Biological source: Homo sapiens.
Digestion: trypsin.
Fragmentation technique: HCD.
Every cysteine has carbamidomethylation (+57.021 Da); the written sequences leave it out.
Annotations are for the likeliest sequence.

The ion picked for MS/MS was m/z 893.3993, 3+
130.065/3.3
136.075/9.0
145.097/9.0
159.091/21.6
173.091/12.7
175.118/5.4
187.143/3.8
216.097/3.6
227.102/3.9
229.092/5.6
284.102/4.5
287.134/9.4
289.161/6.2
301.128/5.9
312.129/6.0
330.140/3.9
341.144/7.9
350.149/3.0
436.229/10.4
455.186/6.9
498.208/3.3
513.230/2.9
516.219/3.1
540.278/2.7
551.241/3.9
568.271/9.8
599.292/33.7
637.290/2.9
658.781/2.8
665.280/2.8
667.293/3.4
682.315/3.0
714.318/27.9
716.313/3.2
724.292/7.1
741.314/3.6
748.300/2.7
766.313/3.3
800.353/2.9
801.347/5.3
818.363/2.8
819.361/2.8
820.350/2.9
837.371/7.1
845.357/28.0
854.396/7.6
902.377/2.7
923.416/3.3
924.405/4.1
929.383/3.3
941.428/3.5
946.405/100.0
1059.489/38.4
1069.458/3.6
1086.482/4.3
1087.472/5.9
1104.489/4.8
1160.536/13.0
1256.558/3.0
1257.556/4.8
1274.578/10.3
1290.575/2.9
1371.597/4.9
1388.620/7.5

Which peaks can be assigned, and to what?
y_1 (175.118), y_2 (289.161), y_3 (436.229), y_4 (599.292), y_5 (714.318), y_6 (845.357), y_7 (946.405), y_8 (1059.489), y_9 (1160.536), y_10 (1274.578), y_11 (1388.620), b_2 (173.091), b_3 (287.134), b_5 (513.230), b_7 (741.314), b_8 (854.396), b_9 (941.428), b_10 (1104.489), b_11 (1290.575), y_7-NH3 (929.383), y_10-H2O (1256.558), y_10-NH3 (1257.556), y_11-NH3 (1371.597), b_7-NH3 (724.292), b_8-NH3 (837.371), b_9-H2O (923.416), b_9-NH3 (924.405), b_10-H2O (1086.482), b_10-NH3 (1087.472), a_2 (145.097), int(NT) (216.097), int(PE) (227.102), int(NN) (229.092), int(WN) (301.128), int(NNT-H2O) (312.129), int(NNT) (330.140), int(NPE) (341.144), int(YW) (350.149), int(NPEN) (455.186), int(WNNT) (516.219), int(PENNL) (568.271), Y immonium (136.075), W immonium (159.091)

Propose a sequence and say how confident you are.
TANPENNLSYWNNTITMDYFNR [firm, 99%]

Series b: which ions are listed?
b2, b3, b5, b7, b8, b9, b10 and b11.

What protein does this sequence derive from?
Transmembrane protein 108 (TMEM108, Q6UXF1), residues 498 to 519.

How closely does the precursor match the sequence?
Error in ppm: -4.0 (calculated m/z 893.4028).